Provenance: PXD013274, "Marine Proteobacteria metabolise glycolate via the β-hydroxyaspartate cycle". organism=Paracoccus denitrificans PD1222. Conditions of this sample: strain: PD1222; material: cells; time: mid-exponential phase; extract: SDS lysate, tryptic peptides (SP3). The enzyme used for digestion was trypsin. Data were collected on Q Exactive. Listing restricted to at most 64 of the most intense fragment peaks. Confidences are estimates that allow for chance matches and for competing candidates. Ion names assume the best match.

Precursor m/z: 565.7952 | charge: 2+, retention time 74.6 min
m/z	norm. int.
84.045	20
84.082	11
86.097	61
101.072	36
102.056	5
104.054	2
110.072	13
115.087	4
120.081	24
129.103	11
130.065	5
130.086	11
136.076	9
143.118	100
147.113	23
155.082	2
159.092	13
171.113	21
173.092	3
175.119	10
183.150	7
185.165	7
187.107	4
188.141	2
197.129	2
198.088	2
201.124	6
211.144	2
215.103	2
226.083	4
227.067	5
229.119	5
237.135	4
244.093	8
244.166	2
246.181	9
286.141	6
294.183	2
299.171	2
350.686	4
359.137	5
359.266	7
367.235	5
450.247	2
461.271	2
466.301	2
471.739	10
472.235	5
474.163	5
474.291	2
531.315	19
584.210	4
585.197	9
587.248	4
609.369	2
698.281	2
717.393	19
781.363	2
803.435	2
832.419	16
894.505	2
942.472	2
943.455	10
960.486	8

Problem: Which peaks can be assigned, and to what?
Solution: Q-17 immonium (84.045), K-17 immonium (84.082), L/I immonium (86.097), Q immonium (101.072), y1-18 (129.103), y1-17 (130.086), a2 (143.118), y1 (147.113), W immonium (159.092), b2 (171.113), DL-28 internal (201.124), DL internal (229.119), QD internal (244.093), y2 (246.181), GDL internal (286.141), b3 (299.171), y6-17(2+) (350.686), DWG internal (359.137), y3 (359.266), y8-18(2+) (471.739), y8-17(2+) (472.235), DWGD internal (474.163), y4 (474.291), y5 (531.315), y6 (717.393), y7 (832.419), y8-18 (942.472), y8-17 (943.455), y8 (960.486)

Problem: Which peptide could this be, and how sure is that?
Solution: GIQDWGDLVK (99%)

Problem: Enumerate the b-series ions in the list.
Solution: b2 and b3.

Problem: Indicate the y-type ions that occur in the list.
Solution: y1, y2, y3, y4, y5, y6, y7 and y8.

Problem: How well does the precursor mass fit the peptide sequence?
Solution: m/z (calc) = 565.7957; error = -0.8 ppm.

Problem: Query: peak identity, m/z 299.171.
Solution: It is b3 at m/z 299.171: the first 3 residues (GIQ), charge 1+.